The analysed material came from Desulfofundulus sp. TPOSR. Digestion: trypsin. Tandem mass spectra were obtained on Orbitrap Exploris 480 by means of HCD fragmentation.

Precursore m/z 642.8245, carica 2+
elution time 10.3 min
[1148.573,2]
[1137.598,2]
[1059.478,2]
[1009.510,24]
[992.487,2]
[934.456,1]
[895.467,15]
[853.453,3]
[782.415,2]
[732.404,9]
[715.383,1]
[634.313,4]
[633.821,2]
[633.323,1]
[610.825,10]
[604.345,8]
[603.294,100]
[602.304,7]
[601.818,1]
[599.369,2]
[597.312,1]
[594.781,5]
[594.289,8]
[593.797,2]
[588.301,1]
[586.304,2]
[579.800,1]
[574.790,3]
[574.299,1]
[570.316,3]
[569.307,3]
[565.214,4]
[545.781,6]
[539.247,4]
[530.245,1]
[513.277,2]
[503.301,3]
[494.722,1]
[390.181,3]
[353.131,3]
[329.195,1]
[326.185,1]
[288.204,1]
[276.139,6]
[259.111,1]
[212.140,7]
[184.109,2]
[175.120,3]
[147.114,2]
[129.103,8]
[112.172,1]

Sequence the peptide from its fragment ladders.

Since the precursor at m/z 642.8245 has charge 2+, its neutral mass is 1283.634 Da.

y series, read from the C-terminus, starting from water plus a proton (19.018):
y1 175.120: +156.102 = R
y2 288.204: +113.084 = L/I
y4 503.301: +215.097 = a mass that would fit N + T, or Q + S
y5 604.345: +101.044 = T
y6 732.404: +128.059 = Q
y7 895.467: +163.063 = Y
y8 1009.510: +114.043 = N
y9 1137.598: +128.088 = K
What is left from the last y ion to MH+: 147.04 = M(+15.99)

b-ion series, N-terminus onward, starting at 1.007 (a proton):
b2 276.139: +275.132 = a mass that would fit F + Q, or K + M(+15.99)
b3 390.181: +114.042 = N

So far the sequence reads M[Oxidation]KNYQT[215.097]LR, with masses in place of the unread parts. Each L may be isoleucine.

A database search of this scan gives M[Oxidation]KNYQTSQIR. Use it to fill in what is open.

215.097: SQ, 215.091 by calculation
Peptide mass: 1283.629 Da (calculated).

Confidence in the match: very high, 99%
Labelled peaks: 175.120 y1 | 212.140 b2-CH4SO | 259.111 b2-NH3 | 276.139 b2 | 288.204 y2 | 326.185 b3-CH4SO | 390.181 b3 | 503.301 y4 | 569.307 y9²⁺ | 604.345 y5 | 610.825 parent-CH4SO²⁺ | 633.821 parent-H2O²⁺ | 634.313 parent-NH3²⁺ | 715.383 y6-NH3 | 732.404 y6 | 895.467 y7 | 992.487 y8-NH3 | 1009.510 y8 | 1137.598 y9